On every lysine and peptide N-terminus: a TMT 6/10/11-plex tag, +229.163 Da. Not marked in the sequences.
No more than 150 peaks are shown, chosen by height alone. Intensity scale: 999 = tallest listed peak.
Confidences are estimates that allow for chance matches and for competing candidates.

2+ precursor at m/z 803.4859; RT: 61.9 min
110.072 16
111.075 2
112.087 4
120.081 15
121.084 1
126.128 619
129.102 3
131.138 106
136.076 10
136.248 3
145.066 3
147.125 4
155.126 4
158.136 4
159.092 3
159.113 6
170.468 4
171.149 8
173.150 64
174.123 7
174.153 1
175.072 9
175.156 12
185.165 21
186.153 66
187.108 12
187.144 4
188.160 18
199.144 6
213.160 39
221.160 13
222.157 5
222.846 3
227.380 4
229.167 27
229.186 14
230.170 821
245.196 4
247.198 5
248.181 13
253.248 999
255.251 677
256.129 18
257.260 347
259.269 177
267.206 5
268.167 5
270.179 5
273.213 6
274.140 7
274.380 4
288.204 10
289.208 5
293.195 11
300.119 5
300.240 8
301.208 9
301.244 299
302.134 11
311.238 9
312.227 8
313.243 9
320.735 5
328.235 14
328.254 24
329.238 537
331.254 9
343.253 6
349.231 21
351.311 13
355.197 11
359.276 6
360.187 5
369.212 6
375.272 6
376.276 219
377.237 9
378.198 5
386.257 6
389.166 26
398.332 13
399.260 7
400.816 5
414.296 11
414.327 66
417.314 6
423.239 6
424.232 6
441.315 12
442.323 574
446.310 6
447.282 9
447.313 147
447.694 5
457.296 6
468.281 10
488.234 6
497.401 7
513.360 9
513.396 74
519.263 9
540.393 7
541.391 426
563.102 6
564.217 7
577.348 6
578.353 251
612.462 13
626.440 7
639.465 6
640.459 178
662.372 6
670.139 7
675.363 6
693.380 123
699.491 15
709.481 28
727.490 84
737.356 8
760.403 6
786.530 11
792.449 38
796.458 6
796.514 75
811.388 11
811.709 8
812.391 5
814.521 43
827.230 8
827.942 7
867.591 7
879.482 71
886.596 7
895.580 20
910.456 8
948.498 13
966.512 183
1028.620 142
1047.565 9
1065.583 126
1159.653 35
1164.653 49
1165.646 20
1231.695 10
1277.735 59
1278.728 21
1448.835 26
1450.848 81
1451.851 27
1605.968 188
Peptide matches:
  VLVVSSVDMAK (99%)
Mods: only the fixed ones; Chemical formula: C66[13C]8H130N14[15N]2O20S; Calculated mass: 1604.9577 Da; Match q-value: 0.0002; Source protein: Cytochrome P450 71A1 (KIW84_053466, A0A9D4WSV0); Location: 15-25; Species: Pisum sativum; Measured neutral mass: 1604.957 Da; Order not shown by the fragments: none
Fragment assignments: y1 376.276; y2 447.313; y3 578.353; y4 693.380; y5 792.449; y6 879.482; y7 966.512; y8 1065.583; y9 1164.653; y10 1277.735; b1 329.238; b2 442.323; b3 541.391; b4 640.459; b5 727.490; b6 814.521; b8 1028.620; b9 1159.653; y4-H2O 675.363; y7-H2O 948.498; y8-H2O 1047.565; b5-H2O 709.481; b6-H2O 796.514; b7-H2O 895.580; a1 301.244; a2 414.327; a3 513.396; a4 612.462; a6 786.530; p 1605.968; internal-VS-CO 159.113; internal-VV-CO 171.149; internal-SS 175.072; internal-LV-CO 185.165; internal-VS 187.108; internal-VV 199.144; internal-LV 213.160; internal-VSS-H2O 256.129; internal-VSS 274.140; internal-SVD 302.134; internal-LVV 312.227; internal-SSVD 389.166; internal-LVVS 399.260; intact tag 230.170; reporter 126.128; reporter 131.138; y9 isotope 1165.646; y10 isotope 1278.728

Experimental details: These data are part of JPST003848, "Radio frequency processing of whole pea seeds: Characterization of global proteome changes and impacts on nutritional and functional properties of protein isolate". The material is from Lathyrus oleraceus subsp. oleraceus. Enzyme used for proteolysis: trypsin. Data were collected on Q Exactive.